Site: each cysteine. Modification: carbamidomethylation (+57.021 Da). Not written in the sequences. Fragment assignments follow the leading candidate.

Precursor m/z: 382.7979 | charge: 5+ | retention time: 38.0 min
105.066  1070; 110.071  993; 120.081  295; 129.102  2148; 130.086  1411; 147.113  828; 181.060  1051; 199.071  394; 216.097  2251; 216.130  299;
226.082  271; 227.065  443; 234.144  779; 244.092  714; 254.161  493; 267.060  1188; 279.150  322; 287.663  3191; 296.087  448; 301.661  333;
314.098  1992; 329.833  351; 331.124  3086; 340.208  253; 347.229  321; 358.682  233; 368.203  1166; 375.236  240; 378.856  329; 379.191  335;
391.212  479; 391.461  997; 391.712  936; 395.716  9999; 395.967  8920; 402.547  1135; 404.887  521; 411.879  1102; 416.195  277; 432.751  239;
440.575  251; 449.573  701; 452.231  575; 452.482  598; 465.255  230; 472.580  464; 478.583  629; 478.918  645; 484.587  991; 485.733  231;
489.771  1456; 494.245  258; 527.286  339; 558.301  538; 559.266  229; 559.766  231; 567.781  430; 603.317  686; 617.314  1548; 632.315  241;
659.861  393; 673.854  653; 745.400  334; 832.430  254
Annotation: 147.113 [y1]; 234.144 [y2]; 347.229 [y3]; 375.236 [y6²⁺]; 432.751 [y7²⁺]; 489.771 [y8²⁺]; 558.301 [y9²⁺]; 404.887 [y10³⁺]; 527.286 [y13³⁺]; 216.097 [b2]; 331.124 [b3]; 129.102 [y1-H2O]; 130.086 [y1-NH3]; 199.071 [b2-NH3]; 314.098 [b3-NH3]; 379.191 [p-H2O⁵⁺]; 368.203 [int PRN]; 465.255 [int PRNP]; 110.071 [H immonium]; 120.081 [F immonium]
Putative peptide: SQDPRNPHNDRFVLSK [99%]
Calculated monoisotopic mass: 1908.9555 Da; Error: -1.2 ppm; Cleavages seen: 10 of 15; Protein match: Transketolase (TKT, P29401); Position in protein: 60-75; Observed mass: 1908.953 Da; Residues whose order the peaks leave open: S1-Q2, P4-N6, R11-V13

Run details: Species of origin: Homo sapiens. Recorded for this sample: clinical group: acute myeloid leukemia; method: Q Exactive LC-MS/MS. Digestion of the proteins employed trypsin. Fragmentation was done with HCD.